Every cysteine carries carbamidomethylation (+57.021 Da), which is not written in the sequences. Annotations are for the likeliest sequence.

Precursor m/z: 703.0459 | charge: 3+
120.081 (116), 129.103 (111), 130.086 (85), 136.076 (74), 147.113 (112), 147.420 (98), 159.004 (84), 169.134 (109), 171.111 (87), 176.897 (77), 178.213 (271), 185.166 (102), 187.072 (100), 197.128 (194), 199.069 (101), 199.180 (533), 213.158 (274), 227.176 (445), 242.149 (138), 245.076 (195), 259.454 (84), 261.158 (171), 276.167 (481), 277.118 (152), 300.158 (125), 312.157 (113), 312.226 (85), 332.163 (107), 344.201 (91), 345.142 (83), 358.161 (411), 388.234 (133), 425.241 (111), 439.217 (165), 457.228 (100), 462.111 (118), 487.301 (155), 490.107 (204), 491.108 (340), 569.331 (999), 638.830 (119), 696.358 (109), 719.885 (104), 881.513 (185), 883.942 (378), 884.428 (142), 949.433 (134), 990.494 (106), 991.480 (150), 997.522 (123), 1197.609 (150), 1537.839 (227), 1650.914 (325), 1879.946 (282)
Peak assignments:
  569.331 y5
  276.167 y5-H2O^2+
  358.161 b3
  1650.914 y15
  1537.839 y14
  245.076 b2
  881.513 y8
  439.217 b4-H2O
  1197.609 y11
  147.113 y1
  129.103 y1-H2O
  719.885 y13^2+
  457.228 b4
  312.226 internal VLV
  130.086 y1-NH3
Suggested sequence: EDLVLVLQSDNPSKPPEVK (confidence 0.99)
Formula: C93H155N23O32
Calculated mass: 2106.1208 Da
Mass error: -2.4 ppm
Intensity explained: 37%
Backbone bonds with an ion: 9 of 18
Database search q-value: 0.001
Source protein: tRNA (cytosine(34)-C(5))-methyltransferase (LOC113494141, A0A7E5VIP3)
Position in protein: 601-619
Protein's organism: Trichoplusia ni
Precursor neutral mass: 2106.116 Da
Order taken from the database: E1-D2, L7-Q8, S9-N11, P12-K14, P15-V18

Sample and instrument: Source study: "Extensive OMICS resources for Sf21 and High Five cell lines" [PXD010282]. The study's record names Spodoptera frugiperda and Trichoplusia ni. Conditions of this sample: strain: High Five; material: cells; extract: tryptic peptides, high pH reversed-phase prefractionated; method: MaxQuant Andromeda peak list, HCD FTMS. Protease: trypsin. Peaks come from MaxQuant's processed lists, in which most multiply charged fragments are given as 1+.